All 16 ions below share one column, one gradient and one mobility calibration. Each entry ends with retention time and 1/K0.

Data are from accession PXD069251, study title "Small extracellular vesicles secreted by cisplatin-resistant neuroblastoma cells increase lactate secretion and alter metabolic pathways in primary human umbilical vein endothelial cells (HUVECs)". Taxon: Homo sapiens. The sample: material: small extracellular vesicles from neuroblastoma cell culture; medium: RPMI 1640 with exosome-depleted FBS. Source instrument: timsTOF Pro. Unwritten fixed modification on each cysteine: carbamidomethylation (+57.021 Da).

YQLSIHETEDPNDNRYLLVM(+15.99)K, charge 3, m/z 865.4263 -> 1/K0 1.010, RT 30.4 min
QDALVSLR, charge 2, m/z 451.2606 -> 1/K0 0.820, RT 23.3 min
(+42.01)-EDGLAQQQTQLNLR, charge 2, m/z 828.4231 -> 1/K0 1.057, RT 30.6 min
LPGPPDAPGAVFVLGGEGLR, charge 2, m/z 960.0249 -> 1/K0 1.142, RT 48.1 min
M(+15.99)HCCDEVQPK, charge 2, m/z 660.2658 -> 1/K0 0.956, RT 9.0 min
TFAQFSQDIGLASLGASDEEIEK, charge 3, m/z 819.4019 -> 1/K0 1.048, RT 47.8 min
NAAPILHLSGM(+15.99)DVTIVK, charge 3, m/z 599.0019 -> 1/K0 0.869, RT 34.2 min
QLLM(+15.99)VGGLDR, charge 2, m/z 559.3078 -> 1/K0 0.883, RT 29.7 min
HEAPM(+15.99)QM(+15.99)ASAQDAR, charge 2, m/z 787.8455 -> 1/K0 1.003, RT 7.7 min
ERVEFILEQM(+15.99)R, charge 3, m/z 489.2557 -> 1/K0 0.779, RT 26.8 min
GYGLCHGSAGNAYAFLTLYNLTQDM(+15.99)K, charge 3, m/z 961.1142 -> 1/K0 1.021, RT 47.3 min
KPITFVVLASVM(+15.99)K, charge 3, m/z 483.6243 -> 1/K0 0.794, RT 35.9 min
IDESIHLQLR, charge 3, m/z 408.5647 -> 1/K0 0.787, RT 26.8 min
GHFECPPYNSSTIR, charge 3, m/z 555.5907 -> 1/K0 0.787, RT 19.0 min
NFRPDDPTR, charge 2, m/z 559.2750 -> 1/K0 0.859, RT 11.0 min
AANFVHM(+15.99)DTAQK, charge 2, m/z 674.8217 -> 1/K0 0.963, RT 10.2 min